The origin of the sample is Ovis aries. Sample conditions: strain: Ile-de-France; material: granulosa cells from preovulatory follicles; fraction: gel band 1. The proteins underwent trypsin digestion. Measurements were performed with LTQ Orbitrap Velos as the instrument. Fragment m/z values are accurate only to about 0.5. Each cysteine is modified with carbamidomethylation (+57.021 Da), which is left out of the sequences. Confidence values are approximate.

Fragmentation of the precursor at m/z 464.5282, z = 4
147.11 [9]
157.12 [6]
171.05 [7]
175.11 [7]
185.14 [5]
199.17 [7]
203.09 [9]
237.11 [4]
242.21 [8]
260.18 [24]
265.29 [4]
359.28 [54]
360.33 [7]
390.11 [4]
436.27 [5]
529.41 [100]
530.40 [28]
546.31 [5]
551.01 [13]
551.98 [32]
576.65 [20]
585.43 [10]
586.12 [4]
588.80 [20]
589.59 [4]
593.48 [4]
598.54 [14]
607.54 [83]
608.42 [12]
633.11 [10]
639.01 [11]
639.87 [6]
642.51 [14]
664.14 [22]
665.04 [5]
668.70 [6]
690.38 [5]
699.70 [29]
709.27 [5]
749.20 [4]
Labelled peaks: y1 = 147.11, a2 = 175.11, b2-H2O = 185.14, b2 = 203.09, y2-H2O = 242.21, y2 = 260.18, y5^2 = 265.29, y3 = 359.28, y3 13C = 360.33, y5 = 529.41, y5 13C = 530.40, b9^2 = 551.01, y14^3 = 551.98, y15^3 = 585.43, b10-H2O^2 = 598.54, b10^2 = 607.54, y6 = 642.51, b11^2 = 664.14, b12-H2O^2 = 690.38, b12^2 = 699.70
Ranking:
1) TTVHFNRPFLIAVVLK	very strong
Modified residues: none
Theoretical neutral mass: 1854.0880 Da
Precursor mass error: -2.3 ppm
Explained intensity: 76%